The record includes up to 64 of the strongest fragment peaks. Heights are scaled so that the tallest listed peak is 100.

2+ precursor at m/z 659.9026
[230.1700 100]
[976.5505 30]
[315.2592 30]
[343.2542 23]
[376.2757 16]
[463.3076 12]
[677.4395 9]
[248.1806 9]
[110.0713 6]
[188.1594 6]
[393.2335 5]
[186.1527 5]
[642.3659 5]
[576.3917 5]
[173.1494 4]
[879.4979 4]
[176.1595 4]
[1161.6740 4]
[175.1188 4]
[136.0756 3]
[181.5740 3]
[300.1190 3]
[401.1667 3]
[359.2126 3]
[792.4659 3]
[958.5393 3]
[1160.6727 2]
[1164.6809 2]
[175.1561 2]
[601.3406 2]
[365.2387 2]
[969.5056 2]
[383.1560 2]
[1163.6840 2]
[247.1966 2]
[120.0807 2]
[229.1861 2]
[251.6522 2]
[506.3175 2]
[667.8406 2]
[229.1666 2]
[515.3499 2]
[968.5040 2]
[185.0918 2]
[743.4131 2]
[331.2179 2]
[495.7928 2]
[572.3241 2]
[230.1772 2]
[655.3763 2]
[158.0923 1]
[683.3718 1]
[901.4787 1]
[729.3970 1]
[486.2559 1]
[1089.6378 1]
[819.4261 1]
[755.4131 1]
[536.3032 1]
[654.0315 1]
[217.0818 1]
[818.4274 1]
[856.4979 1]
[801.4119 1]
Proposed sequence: (tmt)-IPSDTLSK(tmt) (0.99)
PTMs: a TMT 6/10/11-plex tag on the N-terminus and a TMT 6/10/11-plex tag on K8
Elemental formula: C53[13C]8H105N11[15N]2O18
Calculated mass: 1317.7910 Da
Matched intensity: 68%
Cleavages seen: 7 of 7
Protein match: Plexin-A1 (Plxna1, P70206)
Organism: Mus musculus
Order not fixed by the main ion series: none
Peak labels: 230.17: intact tag, 300.12: int PSD, 315.26: a1, 343.25: b1, 376.28: y1, 401.17: int PSDT, 463.31: y2, 576.39: y3, 642.37: b4, 677.44: y4, 743.41: b5, 792.47: y5, 856.50: b6, 879.50: y6, 958.54: y7-H2O, 976.55: y7

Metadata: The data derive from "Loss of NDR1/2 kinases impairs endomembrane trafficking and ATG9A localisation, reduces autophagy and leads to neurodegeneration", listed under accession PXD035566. The material is from Mus musculus. Conditions of this sample: strain: C57BL/6J background; material: hippocampus; time: postnatal day 20; extract: total proteome (phospho-enrichment flow-through), high-pH reversed-phase fraction; tmt mix: 5 control and 5 Ndr1/2 double knockout hippocampi; fraction: high-pH fraction 4. Protein digestion was performed with trypsin. The measurements used Orbitrap Eclipse as the mass spectrometer and HCD for fragmentation.